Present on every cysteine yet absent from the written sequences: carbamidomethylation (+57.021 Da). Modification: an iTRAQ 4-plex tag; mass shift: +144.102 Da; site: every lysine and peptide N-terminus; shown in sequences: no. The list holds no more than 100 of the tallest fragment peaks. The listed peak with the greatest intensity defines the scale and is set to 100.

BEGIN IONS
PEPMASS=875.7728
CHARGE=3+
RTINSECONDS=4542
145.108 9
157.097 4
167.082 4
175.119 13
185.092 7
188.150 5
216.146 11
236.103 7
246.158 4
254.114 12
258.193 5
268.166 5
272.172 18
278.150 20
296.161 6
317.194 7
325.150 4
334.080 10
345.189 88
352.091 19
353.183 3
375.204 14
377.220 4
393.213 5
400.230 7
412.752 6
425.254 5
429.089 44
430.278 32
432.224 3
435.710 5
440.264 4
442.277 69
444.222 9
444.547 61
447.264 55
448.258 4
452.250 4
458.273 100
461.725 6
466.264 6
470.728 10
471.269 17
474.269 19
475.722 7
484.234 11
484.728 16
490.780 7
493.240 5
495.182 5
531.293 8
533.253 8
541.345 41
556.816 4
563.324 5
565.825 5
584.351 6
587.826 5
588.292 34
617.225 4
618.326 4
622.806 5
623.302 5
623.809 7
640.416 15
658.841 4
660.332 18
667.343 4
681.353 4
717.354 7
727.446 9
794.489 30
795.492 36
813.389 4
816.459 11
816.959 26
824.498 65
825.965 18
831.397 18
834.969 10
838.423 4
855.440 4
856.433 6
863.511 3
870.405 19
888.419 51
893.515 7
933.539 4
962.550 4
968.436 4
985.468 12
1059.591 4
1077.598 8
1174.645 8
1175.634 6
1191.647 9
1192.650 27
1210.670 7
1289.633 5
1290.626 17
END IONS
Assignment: LSEGEGNGPPPTVAPSS[+79.9663]PSVVPVAR
Probability: 95%
Other contenders: LSEGEGNGPPPTVAPS[+79.9663]SPSVVPVAR (prob. 5%)
Too few site-determining ions to place the modification firmly.
Modified residues: phosphorylation on S17
Calculated monoisotopic mass: 2624.2969 Da
Backbone bonds with an ion: 17 of 24
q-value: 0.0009
From protein: TBC1 domain family member 2B (TBC1D2B, Q9UPU7)
Position in protein: 457-481
Species: Homo sapiens
Measured neutral mass: 2624.297 Da
Peak assignments, assuming the first: 442.277 [y4], 824.498 [y8], 447.264 [y9-H3PO4^2+], 888.419 [b8], 541.345 [y5], 588.292 [y11^2+], 278.150 [PPT-H2O internal], 352.091 [PSS[+79.9663] internal], 870.405 [b8-H2O], 474.269 [b3], 660.332 [b5], 831.397 [b7], 640.416 [y6], 175.119 [y1], 985.468 [b9], 334.080 [PSS[+79.9663]-H2O internal], 727.446 [y7], 145.108 [intact tag], 531.293 [b4], 1077.598 [y11-H3PO4], 623.809 [y12^2+], 717.354 [b6], 490.780 [y10-H3PO4^2+], 893.515 [y9-H3PO4], 296.161 [PPT internal], 412.752 [y8^2+], 466.264 [PPTVA internal], 268.166 [VAP internal], 425.254 [y4-NH3], 258.193 [b1], 563.324 [PPPTVA internal], 393.213 [PPPT internal], 813.389 [b7-H2O], 246.158 [y2], 968.436 [b9-NH3]

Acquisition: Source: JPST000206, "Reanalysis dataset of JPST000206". Sample from Homo sapiens. Sample conditions: strain: HCT116; material: cells; extract: IMAC phosphopeptide enrichment; itraq mix: metastatic clone (116, 117) and non-metastatic parent clone (114, 115). The proteins were cleaved with trypsin. MS instrument: LTQ Orbitrap Velos.